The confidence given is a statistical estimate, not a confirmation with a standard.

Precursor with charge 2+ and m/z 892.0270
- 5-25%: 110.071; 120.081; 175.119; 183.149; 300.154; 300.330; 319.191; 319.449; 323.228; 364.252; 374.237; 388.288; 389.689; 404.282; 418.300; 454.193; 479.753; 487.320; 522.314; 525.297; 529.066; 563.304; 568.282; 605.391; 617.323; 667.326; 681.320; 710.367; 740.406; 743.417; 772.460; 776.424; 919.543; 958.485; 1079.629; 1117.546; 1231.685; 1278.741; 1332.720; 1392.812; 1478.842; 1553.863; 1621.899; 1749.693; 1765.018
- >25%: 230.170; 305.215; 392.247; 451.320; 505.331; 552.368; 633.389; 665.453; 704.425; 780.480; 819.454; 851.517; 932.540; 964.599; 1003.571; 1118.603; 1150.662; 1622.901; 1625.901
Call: (+304.21)-SLQADLADITK(+304.21) 99%
PTMs: a TMTpro tag on the N-terminus and a TMTpro tag on K11
Theoretical neutral mass: 1782.0384 Da
Precursor error: +0.6 ppm
Share of listed intensity explained: 59%
Bonds covered: 10 of 10
Identified fragments: int(ADL) at 300.154 | whole tag at 305.215 | a1 at 364.252 | b1 at 392.247 | y1 at 451.320 | b2-H2O at 487.320 | b2 at 505.331 | y2 at 552.368 | a3 at 605.391 | b3 at 633.389 | y3 at 665.453 | b4 at 704.425 | y4 at 780.480 | b5 at 819.454 | y5 at 851.517 | b6 at 932.540 | y6 at 964.599 | b7 at 1003.571 | y7 at 1079.629 | b8 at 1118.603 | y8 at 1150.662 | b9 at 1231.685

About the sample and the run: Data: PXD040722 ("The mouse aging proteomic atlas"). Taxonomy: Mus musculus. Conditions of this sample: strain: C57BL/6J; genotype: wild type; mixed in run: ages 6, 15, 24 and 30 months. Protease: trypsin. Data were collected on Orbitrap Fusion Lumos.